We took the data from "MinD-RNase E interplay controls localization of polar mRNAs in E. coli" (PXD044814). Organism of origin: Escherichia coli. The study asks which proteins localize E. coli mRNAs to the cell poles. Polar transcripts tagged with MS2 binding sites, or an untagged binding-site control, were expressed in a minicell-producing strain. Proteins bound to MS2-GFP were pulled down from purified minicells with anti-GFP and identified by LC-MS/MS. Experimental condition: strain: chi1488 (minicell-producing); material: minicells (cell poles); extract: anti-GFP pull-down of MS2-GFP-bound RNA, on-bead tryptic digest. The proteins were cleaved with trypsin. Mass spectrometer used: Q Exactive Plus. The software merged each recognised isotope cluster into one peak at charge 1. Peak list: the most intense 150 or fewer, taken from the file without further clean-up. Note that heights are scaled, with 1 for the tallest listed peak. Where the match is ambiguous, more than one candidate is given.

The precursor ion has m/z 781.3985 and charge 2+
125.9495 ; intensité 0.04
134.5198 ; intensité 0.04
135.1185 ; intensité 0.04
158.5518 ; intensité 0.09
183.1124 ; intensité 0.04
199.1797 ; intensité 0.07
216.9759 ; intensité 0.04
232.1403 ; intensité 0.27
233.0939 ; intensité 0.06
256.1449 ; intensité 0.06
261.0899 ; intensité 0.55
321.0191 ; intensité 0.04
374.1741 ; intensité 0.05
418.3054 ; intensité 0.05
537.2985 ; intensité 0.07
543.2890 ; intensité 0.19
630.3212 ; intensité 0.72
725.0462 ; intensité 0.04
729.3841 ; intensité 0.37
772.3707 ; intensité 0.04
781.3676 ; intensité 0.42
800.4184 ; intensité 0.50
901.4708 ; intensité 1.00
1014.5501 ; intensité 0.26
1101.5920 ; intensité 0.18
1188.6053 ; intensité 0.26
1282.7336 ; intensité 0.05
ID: MELSSLTAVSPVDGR
Confidence: firm, 99%
Modifications: none
Molecular formula: C65H112N18O24S
Monoisotopic mass: 1560.7818 Da
Precursor error: +0.4 ppm
Bonds covered: 10 of 14
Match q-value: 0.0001
Species: Escherichia coli
Measured neutral mass: 1560.782 Da
Order not shown by the fragments: M1-E2, P11-D13, G14-R15
Ion assignments:
- 232.1403: y2
- 233.0939: a2
- 261.0899: b2
- 374.1741: b3
- 543.2890: y5
- 630.3212: y6
- 729.3841: y7
- 800.4184: y8
- 901.4708: y9
- 1014.5501: y10
- 1101.5920: y11
- 1188.6053: y12